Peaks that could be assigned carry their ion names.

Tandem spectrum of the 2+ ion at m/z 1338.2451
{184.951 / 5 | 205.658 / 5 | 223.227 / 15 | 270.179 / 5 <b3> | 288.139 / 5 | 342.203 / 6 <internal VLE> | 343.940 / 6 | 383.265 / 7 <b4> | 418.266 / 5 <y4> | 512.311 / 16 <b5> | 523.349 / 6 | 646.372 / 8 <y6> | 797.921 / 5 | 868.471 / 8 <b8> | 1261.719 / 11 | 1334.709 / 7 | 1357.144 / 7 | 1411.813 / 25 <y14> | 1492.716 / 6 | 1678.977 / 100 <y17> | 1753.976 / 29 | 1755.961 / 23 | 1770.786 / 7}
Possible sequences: {"GLVLEINEEPGLGPSANIILLDGTLK": "highly likely, 90%"}
Calculated monoisotopic mass: 2674.4793 Da; Bond coverage: 8 of 25; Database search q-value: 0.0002; Species: Nitrososphaera viennensis; Observed mass: 2674.476 Da; Order taken from the database: G1-V3, I6-E8, P10-L12, G13-L20, L21-D22, G23-K26

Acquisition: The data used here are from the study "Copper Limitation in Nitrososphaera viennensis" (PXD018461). Sample: Nitrososphaera viennensis EN76. Sample conditions: strain: EN76; material: cells; treatment: copper limitation (TETA chelator); time: 13 days; extract: TRIzol protein extract. Proteins were digested with trypsin. Mass spectrometer: Q Exactive Plus. Fragment peaks have been charge-reduced to 1+ wherever their charge could be determined.